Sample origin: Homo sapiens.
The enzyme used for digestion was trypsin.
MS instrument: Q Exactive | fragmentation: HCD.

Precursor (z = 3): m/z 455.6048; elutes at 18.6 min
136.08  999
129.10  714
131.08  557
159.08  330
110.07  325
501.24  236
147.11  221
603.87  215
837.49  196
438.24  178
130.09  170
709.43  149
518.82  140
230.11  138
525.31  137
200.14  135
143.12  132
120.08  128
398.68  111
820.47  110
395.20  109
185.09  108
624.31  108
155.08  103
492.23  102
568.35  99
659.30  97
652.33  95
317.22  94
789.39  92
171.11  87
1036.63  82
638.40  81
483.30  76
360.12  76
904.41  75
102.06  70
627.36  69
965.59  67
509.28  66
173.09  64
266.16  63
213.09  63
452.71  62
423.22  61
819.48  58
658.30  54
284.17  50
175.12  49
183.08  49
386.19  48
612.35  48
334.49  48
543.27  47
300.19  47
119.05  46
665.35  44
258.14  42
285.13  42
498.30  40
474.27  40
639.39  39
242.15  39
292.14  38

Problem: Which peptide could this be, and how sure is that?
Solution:
  SAAVAKQALAHGLK (0.99)

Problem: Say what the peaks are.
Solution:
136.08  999 [?]
129.10  714 [y1-H2O]
131.08  557 [a2]
159.08  330 [b2]
110.07  325 [imm. H]
501.24  236 [?]
147.11  221 [y1]
603.87  215 [y12²⁺]
837.49  196 [y8]
438.24  178 [?]
130.09  170 [y1-NH3]
709.43  149 [y7]
518.82  140 [y10²⁺]
230.11  138 [b3]
525.31  137 [y5]
200.14  135 [?]
143.12  132 [?]
120.08  128 [?]
398.68  111 [?]
820.47  110 [y8-NH3]
395.20  109 [?]
185.09  108 [?]
624.31  108 [?]
155.08  103 [?]
492.23  102 [?]
568.35  99 [y11²⁺]
659.30  97 [?]
652.33  95 [?]
317.22  94 [y3]
789.39  92 [?]
171.11  87 [?]
1036.63  82 [y10]
638.40  81 [y6]
483.30  76 [y9²⁺]
360.12  76 [?]
904.41  75 [?]
102.06  70 [?]
627.36  69 [?]
965.59  67 [y9]
509.28  66 [?]
173.09  64 [?]
266.16  63 [?]
213.09  63 [?]
452.71  62 [?]
423.22  61 [?]
819.48  58 [?]
658.30  54 [?]
284.17  50 [?]
175.12  49 [?]
183.08  49 [?]
386.19  48 [?]
612.35  48 [?]
334.49  48 [?]
543.27  47 [?]
300.19  47 [?]
119.05  46 [?]
665.35  44 [?]
258.14  42 [?]
285.13  42 [?]
498.30  40 [?]
474.27  40 [?]
639.39  39 [y13²⁺]
242.15  39 [AAV internal]
292.14  38 [?]
Apparently also in the isolation window: EAYPDHTQFEK [z=3] - y3 423.22, y5 652.33, y6 789.39, y7 904.41